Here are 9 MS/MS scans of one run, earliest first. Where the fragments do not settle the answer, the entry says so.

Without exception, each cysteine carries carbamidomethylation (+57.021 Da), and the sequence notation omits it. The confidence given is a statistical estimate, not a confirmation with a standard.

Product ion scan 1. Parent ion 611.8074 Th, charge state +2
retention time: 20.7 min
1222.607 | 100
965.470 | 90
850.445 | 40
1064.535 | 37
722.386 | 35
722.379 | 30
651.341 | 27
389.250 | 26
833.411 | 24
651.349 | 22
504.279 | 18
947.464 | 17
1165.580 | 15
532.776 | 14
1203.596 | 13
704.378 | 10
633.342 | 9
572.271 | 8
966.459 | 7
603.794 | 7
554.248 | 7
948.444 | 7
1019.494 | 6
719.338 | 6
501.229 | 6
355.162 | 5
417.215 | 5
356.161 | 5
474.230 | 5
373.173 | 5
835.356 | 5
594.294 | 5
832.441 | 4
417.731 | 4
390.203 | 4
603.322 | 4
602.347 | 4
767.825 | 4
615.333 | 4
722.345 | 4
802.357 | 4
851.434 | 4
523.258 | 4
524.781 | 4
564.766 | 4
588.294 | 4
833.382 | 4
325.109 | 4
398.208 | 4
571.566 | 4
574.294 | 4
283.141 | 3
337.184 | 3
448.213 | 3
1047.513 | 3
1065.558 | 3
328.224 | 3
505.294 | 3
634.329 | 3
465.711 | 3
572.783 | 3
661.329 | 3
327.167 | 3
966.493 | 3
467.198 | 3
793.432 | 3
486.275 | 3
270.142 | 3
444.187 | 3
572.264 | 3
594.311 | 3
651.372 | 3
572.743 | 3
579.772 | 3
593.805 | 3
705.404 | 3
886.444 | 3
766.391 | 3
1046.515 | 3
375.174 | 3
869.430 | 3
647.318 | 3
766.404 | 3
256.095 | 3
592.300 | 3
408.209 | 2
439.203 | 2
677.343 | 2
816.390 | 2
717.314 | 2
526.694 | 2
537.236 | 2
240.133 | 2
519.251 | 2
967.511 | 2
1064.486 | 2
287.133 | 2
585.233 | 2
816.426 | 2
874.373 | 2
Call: NIESQFDNKK, probability 90%
Molecular formula: C52H83N15O19
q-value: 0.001
Peak identities: 389.250 = y3, 390.203 = y6++, 504.279 = y4, 572.271 = b5, 633.342 = y5-H2O, 634.329 = y5-NH3, 651.349 = y5, 719.338 = b6, 1222.607 = precursor

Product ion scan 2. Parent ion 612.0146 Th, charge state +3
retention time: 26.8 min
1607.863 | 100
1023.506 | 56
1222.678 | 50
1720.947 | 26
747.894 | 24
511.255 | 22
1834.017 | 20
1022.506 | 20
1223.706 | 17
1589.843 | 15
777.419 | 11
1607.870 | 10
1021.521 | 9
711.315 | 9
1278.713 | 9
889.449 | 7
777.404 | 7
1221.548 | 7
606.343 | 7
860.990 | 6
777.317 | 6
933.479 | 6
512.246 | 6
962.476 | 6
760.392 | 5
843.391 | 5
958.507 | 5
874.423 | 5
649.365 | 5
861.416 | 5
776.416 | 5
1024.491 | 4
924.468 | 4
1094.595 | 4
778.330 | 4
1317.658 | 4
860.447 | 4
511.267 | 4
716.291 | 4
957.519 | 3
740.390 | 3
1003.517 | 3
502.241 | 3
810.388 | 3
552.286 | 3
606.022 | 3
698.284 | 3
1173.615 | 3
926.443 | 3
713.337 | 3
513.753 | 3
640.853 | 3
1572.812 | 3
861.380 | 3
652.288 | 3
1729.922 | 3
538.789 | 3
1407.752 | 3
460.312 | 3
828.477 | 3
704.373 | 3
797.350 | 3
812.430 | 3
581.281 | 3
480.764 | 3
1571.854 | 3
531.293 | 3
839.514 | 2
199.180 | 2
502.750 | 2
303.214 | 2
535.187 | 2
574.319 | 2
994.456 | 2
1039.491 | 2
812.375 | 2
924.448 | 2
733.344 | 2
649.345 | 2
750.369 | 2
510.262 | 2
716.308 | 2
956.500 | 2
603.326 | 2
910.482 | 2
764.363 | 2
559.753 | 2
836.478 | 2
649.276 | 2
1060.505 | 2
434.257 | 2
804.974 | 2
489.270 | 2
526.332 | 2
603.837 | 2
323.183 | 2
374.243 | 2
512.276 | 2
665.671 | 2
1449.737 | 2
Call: LILSETRDATKTAVSTK, probability 90%
Molecular formula: C78H140N22O28
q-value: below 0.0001
Organism: Chryseobacterium nematophagum
Peak identities: 199.180 = a2, 434.257 = y4, 574.319 = y16+++, 606.022 = precursor-H2O+++, 606.343 = y6, 704.373 = y13++, 747.894 = y14++, 860.990 = y16++, 910.482 = b8-H2O, 1278.713 = y12, 1407.752 = y13, 1589.843 = y15-H2O, 1607.863 = y15, 1720.947 = y16

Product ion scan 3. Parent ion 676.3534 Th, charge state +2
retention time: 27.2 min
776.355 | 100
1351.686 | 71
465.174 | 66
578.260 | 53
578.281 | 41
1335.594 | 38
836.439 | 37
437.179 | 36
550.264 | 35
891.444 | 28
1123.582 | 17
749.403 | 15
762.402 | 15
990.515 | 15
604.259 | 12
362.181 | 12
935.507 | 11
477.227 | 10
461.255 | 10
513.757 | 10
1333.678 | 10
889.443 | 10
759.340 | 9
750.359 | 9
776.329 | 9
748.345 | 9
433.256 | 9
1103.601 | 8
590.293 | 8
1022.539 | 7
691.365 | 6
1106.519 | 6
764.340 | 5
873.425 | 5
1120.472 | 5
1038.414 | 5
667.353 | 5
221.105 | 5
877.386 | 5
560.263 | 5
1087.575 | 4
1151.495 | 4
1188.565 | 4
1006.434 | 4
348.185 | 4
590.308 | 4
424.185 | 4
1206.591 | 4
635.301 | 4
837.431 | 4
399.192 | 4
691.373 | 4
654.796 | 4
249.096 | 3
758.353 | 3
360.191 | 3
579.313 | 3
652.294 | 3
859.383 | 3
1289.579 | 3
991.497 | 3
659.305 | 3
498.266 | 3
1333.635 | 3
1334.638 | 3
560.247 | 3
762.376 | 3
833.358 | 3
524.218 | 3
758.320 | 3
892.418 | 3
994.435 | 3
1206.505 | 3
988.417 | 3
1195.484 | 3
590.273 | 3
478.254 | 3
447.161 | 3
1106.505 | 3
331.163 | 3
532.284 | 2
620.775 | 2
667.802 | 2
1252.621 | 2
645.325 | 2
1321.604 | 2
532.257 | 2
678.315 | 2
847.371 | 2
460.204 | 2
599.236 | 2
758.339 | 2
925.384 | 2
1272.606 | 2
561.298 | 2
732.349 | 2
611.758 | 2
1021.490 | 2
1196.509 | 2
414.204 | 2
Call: VETSVSGLTTTEK, probability 90%
Molecular formula: C56H98N14O24
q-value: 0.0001
Organism: Chryseobacterium nematophagum
Peak identities: 399.192 = b4-H2O, 478.254 = y4, 561.298 = y5-H2O, 667.353 = precursor-H2O++, 749.403 = y7, 836.439 = y8, 935.507 = y9, 1022.539 = y10, 1123.582 = y11, 1252.621 = y12

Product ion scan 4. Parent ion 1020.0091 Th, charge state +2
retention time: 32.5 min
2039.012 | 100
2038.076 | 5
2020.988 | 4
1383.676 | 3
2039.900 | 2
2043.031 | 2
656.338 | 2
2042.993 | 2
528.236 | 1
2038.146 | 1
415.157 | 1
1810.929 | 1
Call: NNEGLKPTYIDQYEVGAK, probability 60% / other, probability 40%
Peak identities: 415.157 = b4, 528.236 = b5, 656.338 = b6, 1383.676 = y12, 1810.929 = y16, 2039.012 = precursor

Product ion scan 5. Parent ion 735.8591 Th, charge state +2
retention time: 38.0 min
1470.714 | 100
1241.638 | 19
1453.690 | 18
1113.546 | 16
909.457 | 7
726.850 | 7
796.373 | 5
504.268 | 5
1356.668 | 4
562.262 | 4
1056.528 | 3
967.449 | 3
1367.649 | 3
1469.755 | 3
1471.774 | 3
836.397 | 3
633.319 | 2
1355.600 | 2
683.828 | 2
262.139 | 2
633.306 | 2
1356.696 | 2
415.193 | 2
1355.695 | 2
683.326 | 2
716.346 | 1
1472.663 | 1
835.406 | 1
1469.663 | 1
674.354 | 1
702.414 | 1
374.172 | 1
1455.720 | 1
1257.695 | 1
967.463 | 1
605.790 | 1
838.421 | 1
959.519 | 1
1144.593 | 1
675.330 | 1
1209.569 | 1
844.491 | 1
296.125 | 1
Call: NDKGFLYELEDK, probability 99%
Molecular formula: C66H99N15O23
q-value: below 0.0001
Organism: Chryseobacterium nematophagum
Peak identities: 262.139 = y2, 415.193 = b4, 504.268 = y4, 562.262 = b5, 633.306 = y5, 726.850 = precursor-H2O++, 796.373 = y6, 838.421 = b7, 909.457 = y7, 967.449 = b8, 1056.528 = y8, 1113.546 = y9, 1209.569 = b10, 1241.638 = y10, 1356.668 = y11, 1470.714 = precursor

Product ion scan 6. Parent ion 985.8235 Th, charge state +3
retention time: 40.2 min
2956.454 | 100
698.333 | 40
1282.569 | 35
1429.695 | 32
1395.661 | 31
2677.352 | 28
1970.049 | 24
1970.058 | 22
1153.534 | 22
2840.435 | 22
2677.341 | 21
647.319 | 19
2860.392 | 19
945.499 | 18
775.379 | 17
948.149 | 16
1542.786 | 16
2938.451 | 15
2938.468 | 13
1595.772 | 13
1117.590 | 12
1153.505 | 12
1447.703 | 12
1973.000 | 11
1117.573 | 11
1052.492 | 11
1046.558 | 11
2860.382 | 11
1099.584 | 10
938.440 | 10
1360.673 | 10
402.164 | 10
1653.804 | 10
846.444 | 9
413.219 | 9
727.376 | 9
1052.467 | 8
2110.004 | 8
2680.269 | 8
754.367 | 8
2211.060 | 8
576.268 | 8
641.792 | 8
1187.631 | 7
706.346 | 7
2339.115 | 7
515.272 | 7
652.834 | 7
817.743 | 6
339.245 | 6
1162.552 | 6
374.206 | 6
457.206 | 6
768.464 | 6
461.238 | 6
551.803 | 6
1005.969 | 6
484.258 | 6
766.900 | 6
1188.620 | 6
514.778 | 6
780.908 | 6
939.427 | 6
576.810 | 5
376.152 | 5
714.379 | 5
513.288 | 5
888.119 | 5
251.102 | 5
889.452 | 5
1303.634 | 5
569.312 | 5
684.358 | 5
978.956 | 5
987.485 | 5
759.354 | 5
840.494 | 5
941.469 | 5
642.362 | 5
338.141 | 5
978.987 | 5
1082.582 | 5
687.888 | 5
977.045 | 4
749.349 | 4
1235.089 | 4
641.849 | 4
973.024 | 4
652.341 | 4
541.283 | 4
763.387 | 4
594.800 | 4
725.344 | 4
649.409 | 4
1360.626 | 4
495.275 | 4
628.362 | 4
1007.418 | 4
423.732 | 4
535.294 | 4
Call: DYPLKQTVTAADGSIIETNYQYAHEK, probability 99%
Molecular formula: C131H199N33O45
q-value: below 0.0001
Peak identities: 251.102 = a2, 374.206 = int(YPL), 376.152 = b3, 413.219 = y3, 484.258 = y4, 514.778 = b9-H2O++, 515.272 = b9-NH3++, 641.792 = y10++, 647.319 = y5, 652.341 = b12++, 698.333 = y11++, 727.376 = b6-H2O, 775.379 = y6, 780.908 = b15++, 846.444 = b7, 938.440 = y7, 945.499 = b8, 1005.969 = y18++, 1046.558 = b9, 1052.467 = y8, 1099.584 = b10-H2O, 1117.590 = b10, 1153.534 = y9, 1188.620 = b11, 1282.569 = y10, 1303.634 = b12, 1360.673 = b13, 1395.661 = y11, 1429.695 = b14-H2O, 1447.703 = b14, 1542.786 = b15-H2O, 1595.772 = y13, 2110.004 = y19, 2211.060 = y20, 2339.115 = y21, 2677.352 = y24, 2680.269 = b24, 2840.435 = y25

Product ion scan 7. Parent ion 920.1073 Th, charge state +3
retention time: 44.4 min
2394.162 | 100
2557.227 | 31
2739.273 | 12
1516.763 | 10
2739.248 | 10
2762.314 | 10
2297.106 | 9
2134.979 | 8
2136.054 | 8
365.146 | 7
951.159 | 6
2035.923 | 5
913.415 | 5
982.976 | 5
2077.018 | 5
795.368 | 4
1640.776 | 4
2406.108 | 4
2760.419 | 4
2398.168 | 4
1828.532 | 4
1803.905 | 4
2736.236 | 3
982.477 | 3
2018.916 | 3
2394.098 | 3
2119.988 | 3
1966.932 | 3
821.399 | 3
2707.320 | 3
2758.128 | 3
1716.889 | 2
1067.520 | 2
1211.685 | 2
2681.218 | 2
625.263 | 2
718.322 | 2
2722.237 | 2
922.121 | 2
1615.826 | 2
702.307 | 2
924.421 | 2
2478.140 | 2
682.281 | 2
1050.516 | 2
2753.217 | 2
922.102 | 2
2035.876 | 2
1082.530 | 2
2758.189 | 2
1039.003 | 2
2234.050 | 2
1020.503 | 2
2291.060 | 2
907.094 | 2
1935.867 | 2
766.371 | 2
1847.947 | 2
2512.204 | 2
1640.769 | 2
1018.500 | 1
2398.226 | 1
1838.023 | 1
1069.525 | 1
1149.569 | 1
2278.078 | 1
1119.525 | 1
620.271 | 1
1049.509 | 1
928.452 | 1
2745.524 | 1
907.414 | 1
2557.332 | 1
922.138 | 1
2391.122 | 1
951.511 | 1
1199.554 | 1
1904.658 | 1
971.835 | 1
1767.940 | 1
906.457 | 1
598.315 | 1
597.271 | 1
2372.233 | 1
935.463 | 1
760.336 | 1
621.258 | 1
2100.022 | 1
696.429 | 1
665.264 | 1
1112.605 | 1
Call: SNYPYGICSTVPSHIFHTFTNTSK, probability 99%
Molecular formula: C124H180N32O38S
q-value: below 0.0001
Organism: Chryseobacterium nematophagum
Peak identities: 365.146 = b3, 597.271 = a5, 598.315 = y10++, 625.263 = b5, 665.264 = b6-NH3, 682.281 = b6, 795.368 = b7, 935.463 = y8, 982.477 = y17++, 982.976 = y17++ isotope, 1039.003 = y18++, 1067.520 = y19++, 1082.530 = y9, 1516.763 = y13, 1615.826 = y14, 1716.889 = y15, 1803.905 = y16, 2077.018 = y18, 2297.106 = y20, 2394.162 = y21, 2406.108 = b21-H2O, 2557.227 = y22
Likely co-fragmented peptide: YDANGVVTFDTQDTGFVHSSYGM[Oxidation]VK (3+), giving 620.271 = b6, 924.421 = y8, 2035.923 = y18, 2134.979 = y19, 2234.050 = y20, 2291.060 = y21

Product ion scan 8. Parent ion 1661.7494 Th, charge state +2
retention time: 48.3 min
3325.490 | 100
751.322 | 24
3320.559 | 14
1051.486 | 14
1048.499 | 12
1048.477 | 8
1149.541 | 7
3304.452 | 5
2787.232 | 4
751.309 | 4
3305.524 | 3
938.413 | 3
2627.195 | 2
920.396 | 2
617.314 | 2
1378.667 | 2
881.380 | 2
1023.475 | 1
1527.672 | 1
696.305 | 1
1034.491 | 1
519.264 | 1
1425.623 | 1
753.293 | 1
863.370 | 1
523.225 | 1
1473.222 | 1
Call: SFTTVCGGAGIPYNQDFESAATPSIPMCTSR, probability 90%
Molecular formula: C141H216N38O49S3
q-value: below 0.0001
Organism: Chryseobacterium nematophagum
Peak identities: 523.225 = y4, 696.305 = b6, 751.322 = y6, 863.370 = b9-H2O, 881.380 = b9, 920.396 = b10-H2O, 938.413 = b10, 1048.499 = y9, 1051.486 = b11, 1149.541 = y10, 1378.667 = y13, 1425.623 = b14, 2627.195 = y25, 2787.232 = y26

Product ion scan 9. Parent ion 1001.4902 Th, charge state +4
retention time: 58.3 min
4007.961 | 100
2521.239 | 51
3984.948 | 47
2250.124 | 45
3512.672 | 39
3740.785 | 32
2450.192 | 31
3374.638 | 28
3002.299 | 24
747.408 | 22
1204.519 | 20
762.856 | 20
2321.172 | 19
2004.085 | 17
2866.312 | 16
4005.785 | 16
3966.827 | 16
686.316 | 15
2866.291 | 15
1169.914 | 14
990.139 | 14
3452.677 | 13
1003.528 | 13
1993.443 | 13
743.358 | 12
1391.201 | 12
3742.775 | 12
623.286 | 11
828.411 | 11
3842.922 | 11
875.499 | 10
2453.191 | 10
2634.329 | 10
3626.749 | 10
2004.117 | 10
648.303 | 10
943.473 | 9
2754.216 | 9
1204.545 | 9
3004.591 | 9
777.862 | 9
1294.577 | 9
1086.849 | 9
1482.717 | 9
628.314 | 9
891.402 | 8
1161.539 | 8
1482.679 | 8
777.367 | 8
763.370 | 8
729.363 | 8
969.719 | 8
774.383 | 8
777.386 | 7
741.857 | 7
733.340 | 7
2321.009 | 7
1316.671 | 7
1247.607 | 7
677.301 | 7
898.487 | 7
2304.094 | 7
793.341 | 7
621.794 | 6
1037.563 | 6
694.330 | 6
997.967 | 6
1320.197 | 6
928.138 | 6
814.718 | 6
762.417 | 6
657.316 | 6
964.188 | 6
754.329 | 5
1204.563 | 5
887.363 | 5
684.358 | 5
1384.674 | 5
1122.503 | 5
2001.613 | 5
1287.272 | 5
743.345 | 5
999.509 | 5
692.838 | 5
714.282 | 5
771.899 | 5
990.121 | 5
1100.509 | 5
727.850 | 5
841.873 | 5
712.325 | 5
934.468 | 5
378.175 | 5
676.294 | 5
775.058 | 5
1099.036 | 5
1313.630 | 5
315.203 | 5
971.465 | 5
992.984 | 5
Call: YVDLHNESYTFLAEAGEEHDRFEIVYKPELFNK, probability 90%
Molecular formula: C184H264N44O57
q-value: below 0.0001
Organism: Chryseobacterium nematophagum
Peak identities: 628.314 = b5, 676.294 = b11-H2O++, 733.340 = b12-NH3++, 741.857 = b12++, 747.408 = y6, 774.383 = y19+++, 777.367 = b13++, 777.862 = b13++ isotope, 841.873 = b14++, 875.499 = y7, 1161.539 = b29+++, 1204.519 = b10-H2O, 1247.607 = y31+++, 1391.201 = y23++, 1482.679 = b12, 2250.124 = y18, 2304.094 = y19-NH3, 2321.009 = b20, 2321.172 = y19, 2450.192 = y20, 2521.239 = y21, 2634.329 = y22, 2866.291 = b24, 3512.672 = y29, 3740.785 = y31, 3742.775 = b31

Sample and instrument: organism=Chryseobacterium nematophagum. Recorded for this sample: material: culture supernatant (secreted proteins); genotype: wild type; time: overnight culture; extract: TCA precipitation. Digested with trypsin. Acquisition was done on timsTOF HT.